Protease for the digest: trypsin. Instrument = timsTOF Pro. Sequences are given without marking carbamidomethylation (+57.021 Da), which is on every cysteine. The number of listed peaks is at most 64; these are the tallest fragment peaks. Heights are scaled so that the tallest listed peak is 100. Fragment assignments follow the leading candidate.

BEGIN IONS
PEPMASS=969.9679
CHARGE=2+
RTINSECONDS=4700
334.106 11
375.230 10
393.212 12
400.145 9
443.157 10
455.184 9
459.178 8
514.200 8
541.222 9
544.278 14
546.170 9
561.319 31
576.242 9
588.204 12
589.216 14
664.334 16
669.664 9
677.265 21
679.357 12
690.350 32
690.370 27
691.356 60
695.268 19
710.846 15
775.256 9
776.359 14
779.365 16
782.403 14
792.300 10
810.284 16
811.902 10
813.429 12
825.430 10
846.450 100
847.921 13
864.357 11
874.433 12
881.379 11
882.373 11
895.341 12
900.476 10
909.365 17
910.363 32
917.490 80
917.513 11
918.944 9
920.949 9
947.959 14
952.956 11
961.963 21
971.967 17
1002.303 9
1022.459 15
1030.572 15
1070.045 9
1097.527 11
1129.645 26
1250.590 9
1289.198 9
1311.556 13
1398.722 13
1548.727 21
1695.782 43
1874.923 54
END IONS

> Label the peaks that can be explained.
375.230 y3+
561.319 y4+
690.350 y5+
846.450 y7+
917.490 y8+
1030.572 y9+
1129.645 y10+
782.403 y14++
695.268 b8+
810.284 b9+
909.365 b10+
1022.459 b11+
544.278 y4-NH3+
874.433 y17-NH3++
459.178 b6-H2O+
677.265 b8-H2O+
334.106 M[Oxidation]AD internal

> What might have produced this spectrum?
SSGSGTM[Oxidation]ADVIAGVEWTVR, very high, 99%

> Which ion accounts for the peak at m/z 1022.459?
The ion at m/z 1022.459 is b11+, corresponding to the first 11 residues (SSGSGTMADVI), charge 1+.

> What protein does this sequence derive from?
Sexual differentiation process putative subtilase-type proteinase isp6 (isp6, P40903), residues 282 to 300.